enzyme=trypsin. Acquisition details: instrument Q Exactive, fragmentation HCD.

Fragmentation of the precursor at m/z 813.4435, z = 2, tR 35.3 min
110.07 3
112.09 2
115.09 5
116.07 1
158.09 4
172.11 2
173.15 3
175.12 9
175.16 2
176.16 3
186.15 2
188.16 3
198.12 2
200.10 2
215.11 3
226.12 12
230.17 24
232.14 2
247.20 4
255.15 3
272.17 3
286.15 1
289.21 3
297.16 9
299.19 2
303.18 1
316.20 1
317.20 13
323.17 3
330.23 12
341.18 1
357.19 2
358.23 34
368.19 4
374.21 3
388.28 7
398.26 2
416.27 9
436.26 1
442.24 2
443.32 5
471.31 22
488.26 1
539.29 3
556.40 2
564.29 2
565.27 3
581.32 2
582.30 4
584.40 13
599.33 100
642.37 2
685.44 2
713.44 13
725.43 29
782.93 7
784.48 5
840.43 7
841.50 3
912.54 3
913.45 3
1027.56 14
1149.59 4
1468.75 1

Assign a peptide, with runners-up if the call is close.
[TMT6plex]-QLLEAGADPQAAGR [99%]

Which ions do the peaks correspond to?
112.09: imm R-NH3 | 158.09: y1-NH3 | 172.11: int QA-CO | 175.12: y1 | 198.12: int PQ-CO | 200.10: int QA | 215.11: y2-NH3 | 226.12: int PQ | 230.17: cleaved tag | 232.14: y2 | 286.15: y3-NH3 | 297.16: int PQA | 303.18: y3 | 330.23: a1 | 357.19: y4-NH3 | 358.23: b1 | 368.19: int PQAA | 374.21: y4 | 443.32: a2 | 471.31: b2 | 556.40: a3 | 582.30: y6-NH3 | 584.40: b3 | 599.33: y6 | 685.44: a4 | 713.44: b4 | 784.48: b5 | 841.50: b6 | 912.54: b7 | 913.45: y10 | 1027.56: b8

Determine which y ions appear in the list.
y1, y2, y3, y4, y6 and y10.

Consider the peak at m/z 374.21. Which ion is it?
m/z 374.21, ion y4, the last 4 residues (AAGR), charge 1+.

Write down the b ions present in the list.
b1, b2, b3, b4, b5, b6, b7 and b8.

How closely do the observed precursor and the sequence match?
Theoretical m/z 813.4441; mass error -0.7 ppm.